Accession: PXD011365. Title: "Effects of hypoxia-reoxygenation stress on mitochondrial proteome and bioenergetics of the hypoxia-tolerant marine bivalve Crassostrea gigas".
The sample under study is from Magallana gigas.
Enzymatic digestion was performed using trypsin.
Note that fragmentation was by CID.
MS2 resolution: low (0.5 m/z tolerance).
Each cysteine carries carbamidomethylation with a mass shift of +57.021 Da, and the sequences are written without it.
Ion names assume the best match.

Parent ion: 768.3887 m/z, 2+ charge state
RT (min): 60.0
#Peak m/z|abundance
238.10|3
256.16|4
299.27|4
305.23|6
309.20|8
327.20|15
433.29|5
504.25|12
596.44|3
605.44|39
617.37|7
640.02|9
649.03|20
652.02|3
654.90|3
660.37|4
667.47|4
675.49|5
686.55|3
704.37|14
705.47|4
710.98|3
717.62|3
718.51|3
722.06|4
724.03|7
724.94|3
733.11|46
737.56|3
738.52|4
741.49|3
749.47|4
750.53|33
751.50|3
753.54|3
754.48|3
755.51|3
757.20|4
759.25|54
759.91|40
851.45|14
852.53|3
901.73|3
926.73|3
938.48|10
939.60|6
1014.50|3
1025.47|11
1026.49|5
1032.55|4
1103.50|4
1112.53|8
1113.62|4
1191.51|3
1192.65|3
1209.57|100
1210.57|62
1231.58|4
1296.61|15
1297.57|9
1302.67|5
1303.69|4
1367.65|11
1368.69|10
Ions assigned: 299.27 [a(4)] | 305.23 [y(3)] | 309.20 [b(4)-H2O] | 327.20 [b(4)] | 433.29 [y(4)] | 504.25 [y(5)] | 605.44 [y(12)^2+] | 617.37 [y(6)] | 640.02 [y(13)-H2O^2+] | 649.03 [y(13)^2+] | 704.37 [y(7)] | 705.47 [y(7) iso1] | 733.11 [y(15)^2+] | 759.25 [precursor-H2O^2+] | 851.45 [y(8)] | 852.53 [y(8) iso1] | 938.48 [y(9)] | 939.60 [y(9) iso1] | 1014.50 [b(11)-H2O] | 1025.47 [y(10)] | 1026.49 [y(10) iso1] | 1032.55 [b(11)] | 1103.50 [b(12)] | 1112.53 [y(11)] | 1113.62 [y(11) iso1] | 1191.51 [y(12)-H2O] | 1192.65 [y(12)-NH3] | 1209.57 [y(12)] | 1210.57 [y(12) iso1] | 1231.58 [b(13)] | 1296.61 [y(13)] | 1297.57 [y(13) iso1] | 1302.67 [b(14)] | 1303.69 [b(14) iso1] | 1367.65 [y(14)] | 1368.69 [y(14) iso1]
Candidate: APASPSSSFSLAQASK [99%]
Chemical formula: C66H106N18O24; Theoretical neutral mass: 1534.7627 Da; Mass error: +0.1 ppm; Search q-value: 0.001; Measured neutral mass: 1534.763 Da